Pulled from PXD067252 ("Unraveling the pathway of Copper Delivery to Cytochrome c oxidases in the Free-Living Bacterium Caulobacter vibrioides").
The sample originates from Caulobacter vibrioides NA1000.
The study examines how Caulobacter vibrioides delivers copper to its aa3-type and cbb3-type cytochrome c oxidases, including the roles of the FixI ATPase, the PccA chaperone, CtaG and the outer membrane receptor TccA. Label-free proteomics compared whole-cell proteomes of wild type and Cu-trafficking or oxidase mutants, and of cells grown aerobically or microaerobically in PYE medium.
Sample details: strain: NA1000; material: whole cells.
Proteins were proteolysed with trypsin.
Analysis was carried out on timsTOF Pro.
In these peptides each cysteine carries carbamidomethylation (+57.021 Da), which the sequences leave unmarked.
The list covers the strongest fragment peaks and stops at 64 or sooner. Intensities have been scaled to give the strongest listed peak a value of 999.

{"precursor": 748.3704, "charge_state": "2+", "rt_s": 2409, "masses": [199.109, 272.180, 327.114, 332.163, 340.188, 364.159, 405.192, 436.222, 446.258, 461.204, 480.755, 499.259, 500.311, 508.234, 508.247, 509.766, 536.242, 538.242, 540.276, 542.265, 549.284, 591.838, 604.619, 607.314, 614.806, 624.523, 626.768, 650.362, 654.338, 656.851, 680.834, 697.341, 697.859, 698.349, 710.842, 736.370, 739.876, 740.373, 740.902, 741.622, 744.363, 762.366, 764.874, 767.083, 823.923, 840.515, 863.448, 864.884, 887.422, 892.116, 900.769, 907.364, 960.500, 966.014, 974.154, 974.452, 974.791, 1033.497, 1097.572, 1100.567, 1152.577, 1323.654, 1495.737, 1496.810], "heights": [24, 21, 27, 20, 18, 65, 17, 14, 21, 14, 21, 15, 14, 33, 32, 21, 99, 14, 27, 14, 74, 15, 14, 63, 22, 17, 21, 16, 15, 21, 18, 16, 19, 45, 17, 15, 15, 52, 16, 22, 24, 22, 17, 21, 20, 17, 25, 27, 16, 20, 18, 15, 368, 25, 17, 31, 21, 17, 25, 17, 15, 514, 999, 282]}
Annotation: 1495.74 precursor, 1323.65 y11, 960.50 y8, 536.24 b5, 549.28 y9^2, 364.16 internal PEH, 540.28 y9-H2O^2, 863.45 y7, 480.76 y8^2, 340.19 internal PEI, 542.27 internal PEIMA
Possible peptides:
  TAPEHPEIMAMLR, probability 0.50
Neutral mass: 1494.726 Da